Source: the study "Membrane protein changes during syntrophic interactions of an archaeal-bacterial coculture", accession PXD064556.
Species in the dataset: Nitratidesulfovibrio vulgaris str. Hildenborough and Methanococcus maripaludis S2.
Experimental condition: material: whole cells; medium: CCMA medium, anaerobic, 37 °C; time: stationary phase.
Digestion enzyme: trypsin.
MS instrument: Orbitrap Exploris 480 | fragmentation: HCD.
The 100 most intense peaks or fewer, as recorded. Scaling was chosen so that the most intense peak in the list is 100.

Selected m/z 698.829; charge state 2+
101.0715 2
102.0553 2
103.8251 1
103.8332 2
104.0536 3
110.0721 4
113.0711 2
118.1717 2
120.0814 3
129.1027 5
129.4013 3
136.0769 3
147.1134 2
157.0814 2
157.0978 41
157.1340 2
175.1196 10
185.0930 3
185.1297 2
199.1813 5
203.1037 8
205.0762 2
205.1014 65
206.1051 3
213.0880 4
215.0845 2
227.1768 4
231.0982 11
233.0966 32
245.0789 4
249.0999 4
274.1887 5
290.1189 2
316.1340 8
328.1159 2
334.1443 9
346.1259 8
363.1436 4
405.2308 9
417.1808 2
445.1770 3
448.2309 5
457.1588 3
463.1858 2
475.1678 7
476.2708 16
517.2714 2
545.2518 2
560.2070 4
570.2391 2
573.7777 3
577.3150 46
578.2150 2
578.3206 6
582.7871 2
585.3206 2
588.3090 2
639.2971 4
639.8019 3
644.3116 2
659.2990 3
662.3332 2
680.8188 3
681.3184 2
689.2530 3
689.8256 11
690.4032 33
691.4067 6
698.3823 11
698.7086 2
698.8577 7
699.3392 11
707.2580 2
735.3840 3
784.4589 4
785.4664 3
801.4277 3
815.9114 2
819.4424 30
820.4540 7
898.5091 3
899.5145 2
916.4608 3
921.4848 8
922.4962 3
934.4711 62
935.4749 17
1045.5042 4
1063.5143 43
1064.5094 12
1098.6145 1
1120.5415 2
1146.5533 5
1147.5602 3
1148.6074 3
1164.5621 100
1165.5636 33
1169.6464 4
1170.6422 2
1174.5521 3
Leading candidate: TMTEDEITAMVR
Assignment confidence: 0.99
Formula: C56H97N15O22S2
Monoisotopic mass: 1395.6374 Da
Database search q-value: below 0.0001
Protein match: Transcriptional regulator, putative (DVU_2527, Q728S6)
Protein positions: 20-31
Stretches of unproven order: T1-M2
Fragment assignments: 1164.5621 (y10), 205.1014 (a2), 934.4711 (y8), 577.3150 (y5), 1063.5143 (y9), 690.4032 (y6), 1165.5636 (y10 13C), 233.0966 (b2), 819.4424 (y7), 935.4749 (y8 13C), 476.2708 (y4), 1064.5094 (y9 13C), 231.0982 (internal-TE), 689.8256 (prec-H2O^2+), 175.1196 (y1), 405.2308 (y3), 334.1443 (b3), 346.1259 (internal-TED), 316.1340 (b3-H2O), 203.1037 (internal-TE-CO), 475.1678 (internal-TEDE), 578.3206 (y5 13C), 691.4067 (y6 13C), 1146.5533 (y10-H2O), 274.1887 (y2), 639.2971 (y11-H2O^2+), 1045.5042 (y9-H2O), 213.0880 (internal-TE-H2O), 560.2070 (b5-H2O), 245.0789 (internal-ED), 104.0536 (Imm-M), 445.1770 (b4-H2O), 573.7777 (y10-H2O^2+), 206.1051 (a2 13C), 916.4608 (y8-H2O), 689.2530 (b6-H2O), 639.8019 (y11-H2O^2+ 13C), 801.4277 (y7-H2O), 1147.5602 (y10-H2O 13C), 578.2150 (b5), 328.1159 (internal-TED-H2O), 215.0845 (b2-H2O), 707.2580 (b6), 463.1858 (b4), 102.0553 (Imm-E), 582.7871 (y10^2+)